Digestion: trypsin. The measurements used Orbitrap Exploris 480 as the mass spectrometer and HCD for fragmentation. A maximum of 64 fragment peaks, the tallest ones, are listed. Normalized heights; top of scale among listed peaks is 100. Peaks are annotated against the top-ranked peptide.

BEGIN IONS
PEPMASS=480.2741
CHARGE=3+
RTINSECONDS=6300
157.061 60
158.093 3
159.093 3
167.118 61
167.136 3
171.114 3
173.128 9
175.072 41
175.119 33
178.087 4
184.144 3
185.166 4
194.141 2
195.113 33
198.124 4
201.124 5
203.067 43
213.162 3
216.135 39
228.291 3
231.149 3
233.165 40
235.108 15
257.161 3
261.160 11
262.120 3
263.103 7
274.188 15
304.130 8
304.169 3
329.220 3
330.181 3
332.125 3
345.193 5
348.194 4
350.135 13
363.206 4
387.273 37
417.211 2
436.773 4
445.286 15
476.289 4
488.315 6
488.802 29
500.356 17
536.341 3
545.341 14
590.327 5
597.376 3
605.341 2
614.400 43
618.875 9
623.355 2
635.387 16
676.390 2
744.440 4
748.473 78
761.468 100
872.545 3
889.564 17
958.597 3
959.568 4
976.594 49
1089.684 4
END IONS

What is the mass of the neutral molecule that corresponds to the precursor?
Using (m/z − 1.00728) × 3, the mass is 1437.800 Da.

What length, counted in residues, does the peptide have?
Peptide length = 12 residues.

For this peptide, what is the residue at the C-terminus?
R, arginine.

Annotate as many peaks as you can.
* 158.093 = y1-NH3
* 173.128 = int. LS-CO
* 175.072 = a2
* 175.119 = y1
* 185.166 = int. LV-CO
* 194.141 = y3(2+)
* 198.124 = int. SK-H2O
* 201.124 = int. LS
* 203.067 = b2
* 213.162 = int. LV
* 216.135 = int. SK
* 233.165 = int. FL-CO
* 235.108 = int. DF-CO
* 257.161 = y2-NH3
* 261.160 = int. FL
* 262.120 = int. FN
* 263.103 = int. DF
* 274.188 = y2
* 329.220 = int. LSK
* 330.181 = int. FLS-H2O
* 332.125 = b3-H2O
* 345.193 = int. SKF-H2O
* 348.194 = int. FLS
* 350.135 = b3
* 363.206 = int. SKF
* 387.273 = y3
* 436.773 = y7-NH3(2+)
* 445.286 = y7(2+)
* 476.289 = int. FLSK
* 488.802 = y8(2+)
* 500.356 = y4
* 536.341 = y9-H2O(2+)
* 545.341 = y9(2+)
* 597.376 = y5-NH3
* 614.400 = y5
* 618.875 = y10(2+)
* 676.390 = y11(2+)
* 744.440 = y6-NH3
* 761.468 = y6
* 872.545 = y7-NH3
* 889.564 = y7
* 959.568 = y8-NH3
* 976.594 = y8
* 1089.684 = y9

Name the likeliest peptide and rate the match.
SDFLSKFNILVR (confident)

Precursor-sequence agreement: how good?
Calculated m/z 480.2733 implies an error of +1.7 ppm.

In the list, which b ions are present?
b2 and b3.

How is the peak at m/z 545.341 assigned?
The signal at m/z 545.341 is annotated y9(2+): the last 9 residues (LSKFNILVR), charge 2+.

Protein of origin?
Vitellogenin (VG, Q27309), residues 455 to 466; the same sequence is also encoded elsewhere (other genes: 1).